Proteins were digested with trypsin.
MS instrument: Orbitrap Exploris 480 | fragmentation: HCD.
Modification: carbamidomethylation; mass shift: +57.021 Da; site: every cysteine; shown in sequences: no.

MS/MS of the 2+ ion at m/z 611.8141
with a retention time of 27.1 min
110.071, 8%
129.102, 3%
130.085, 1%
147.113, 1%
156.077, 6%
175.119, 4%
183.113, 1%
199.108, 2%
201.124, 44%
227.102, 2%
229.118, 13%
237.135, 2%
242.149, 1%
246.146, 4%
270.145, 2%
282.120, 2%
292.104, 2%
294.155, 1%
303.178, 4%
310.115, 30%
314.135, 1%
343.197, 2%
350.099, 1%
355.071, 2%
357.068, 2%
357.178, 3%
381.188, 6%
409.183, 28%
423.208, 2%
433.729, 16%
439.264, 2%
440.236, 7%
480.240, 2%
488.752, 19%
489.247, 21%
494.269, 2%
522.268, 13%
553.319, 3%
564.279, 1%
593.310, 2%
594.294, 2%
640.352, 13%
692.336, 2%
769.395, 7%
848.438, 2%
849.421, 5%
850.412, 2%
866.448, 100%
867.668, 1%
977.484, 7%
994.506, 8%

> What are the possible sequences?
DIQPESIHQR
Estimated probability: 99%

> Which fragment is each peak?
110.071  imm. H
175.119  y1
199.108  internal PE-CO
201.124  a2
227.102  internal PE
229.118  b2
242.149  internal IQ
303.178  y2
314.135  internal PES
357.178  b3
423.208  y3-NH3
433.729  y7++
440.236  y3
488.752  y8-H2O++
489.247  y8-NH3++
553.319  y4
564.279  internal PESIH
640.352  y5
692.336  internal PESIHQ
769.395  y6
848.438  y7-H2O
849.421  y7-NH3
866.448  y7
977.484  y8-NH3
994.506  y8

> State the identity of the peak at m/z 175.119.
Peak m/z 175.119 -> y1: the last residue (R), charge 1+.